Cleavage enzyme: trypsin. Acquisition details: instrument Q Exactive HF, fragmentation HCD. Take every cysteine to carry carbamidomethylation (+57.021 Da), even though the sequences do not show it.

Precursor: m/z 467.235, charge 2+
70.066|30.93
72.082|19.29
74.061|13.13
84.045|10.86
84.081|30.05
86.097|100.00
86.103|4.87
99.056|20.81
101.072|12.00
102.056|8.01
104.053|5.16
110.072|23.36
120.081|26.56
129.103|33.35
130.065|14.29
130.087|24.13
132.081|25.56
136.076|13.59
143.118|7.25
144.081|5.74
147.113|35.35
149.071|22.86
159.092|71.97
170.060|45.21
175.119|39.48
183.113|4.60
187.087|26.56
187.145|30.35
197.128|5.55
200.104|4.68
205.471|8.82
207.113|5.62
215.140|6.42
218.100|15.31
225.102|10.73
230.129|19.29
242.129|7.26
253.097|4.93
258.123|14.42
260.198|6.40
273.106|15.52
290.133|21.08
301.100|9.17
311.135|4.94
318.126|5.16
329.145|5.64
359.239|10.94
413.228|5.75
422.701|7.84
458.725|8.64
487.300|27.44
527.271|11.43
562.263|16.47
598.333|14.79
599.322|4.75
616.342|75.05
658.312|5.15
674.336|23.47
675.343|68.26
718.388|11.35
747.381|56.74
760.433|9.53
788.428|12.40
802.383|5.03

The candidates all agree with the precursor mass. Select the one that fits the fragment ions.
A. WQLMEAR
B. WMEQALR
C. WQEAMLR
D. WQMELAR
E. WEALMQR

(B)
Matching the b and y ions to the spectrum gives 2 for A, 6 for B, 2 for C, 3 for D and 2 for E.

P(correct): 99%
Peak identities: y1+ 175.119 | y3+ 359.239 | y4+ 487.300 | y5+ 616.342 | y6+ 747.381 | b2+ 318.126 | y5-H2O+ 598.333 | y5-NH3+ 599.322 | a2+ 290.133 | p-NH3++ 458.725 | internal EQA-H2O 311.135 | internal EQA 329.145 | immonium E-H2O 84.045 | immonium L/I 86.097 | immonium Q 101.072 | immonium E 102.056 | immonium M 104.053 | immonium W 159.092